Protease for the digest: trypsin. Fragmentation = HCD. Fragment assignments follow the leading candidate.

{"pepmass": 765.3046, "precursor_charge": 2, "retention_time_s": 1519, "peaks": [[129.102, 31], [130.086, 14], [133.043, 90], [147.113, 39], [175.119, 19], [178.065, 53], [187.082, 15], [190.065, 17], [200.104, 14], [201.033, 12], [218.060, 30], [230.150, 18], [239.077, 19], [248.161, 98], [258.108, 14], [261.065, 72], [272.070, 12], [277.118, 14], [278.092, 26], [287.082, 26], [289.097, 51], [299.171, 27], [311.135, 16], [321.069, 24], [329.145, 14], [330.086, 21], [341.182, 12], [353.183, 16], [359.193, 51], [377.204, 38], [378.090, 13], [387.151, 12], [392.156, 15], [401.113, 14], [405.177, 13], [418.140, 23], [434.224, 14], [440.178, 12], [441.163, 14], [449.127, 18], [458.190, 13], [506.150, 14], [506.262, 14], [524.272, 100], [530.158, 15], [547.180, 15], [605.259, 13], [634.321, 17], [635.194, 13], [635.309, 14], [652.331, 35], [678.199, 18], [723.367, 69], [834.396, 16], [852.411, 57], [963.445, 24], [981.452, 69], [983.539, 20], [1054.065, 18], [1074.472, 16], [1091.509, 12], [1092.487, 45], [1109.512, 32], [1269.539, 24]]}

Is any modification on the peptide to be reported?
Yes. Modification(s): carbamylation on the N-terminus, carbamidomethylation on C2 and carbamidomethylation on C3.

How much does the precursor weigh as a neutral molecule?
The value is 1528.595 Da, the product of (m/z − 1.00728) and 2.

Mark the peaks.
y1-H2O	129.102
y1-NH3	130.086
immonium C(cam)	133.043
y1	147.113
int. AQ	200.104
y2-H2O	230.150
y2	248.161
int. QE	258.108
b2	261.065
int. FE	277.118
int. C[Carbamidomethyl]Q	289.097
int. EAQ-H2O	311.135
int. C[Carbamidomethyl]C[Carbamidomethyl]	321.069
int. EAQ	329.145
y6-H2O(2+)	353.183
y3-H2O	359.193
y3	377.204
int. QEE	387.151
int. QFE	405.177
int. C[Carbamidomethyl]QE	418.140
int. C[Carbamidomethyl]C[Carbamidomethyl]Q	449.127
int. QEEA	458.190
y4-H2O	506.262
y4	524.272
int. C[Carbamidomethyl]QEE	547.180
y5-H2O	634.321
y5-NH3	635.309
y5	652.331
b5	678.199
y6	723.367
y7-H2O	834.396
y7	852.411
y8-H2O	963.445
y8	981.452
y9-H2O	1091.509
y9-NH3	1092.487
y9	1109.512
y10	1269.539

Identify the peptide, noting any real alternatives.
* [Carbamyl]-GC[Carbamidomethyl]C[Carbamidomethyl]QEEAQFETK (99%)

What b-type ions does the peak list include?
b2 and b5.

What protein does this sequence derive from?
Selenoprotein F (SELENOF, O60613), residues 72 to 83.

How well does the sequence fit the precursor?
Calculated m/z 765.3034 implies an error of +1.6 ppm.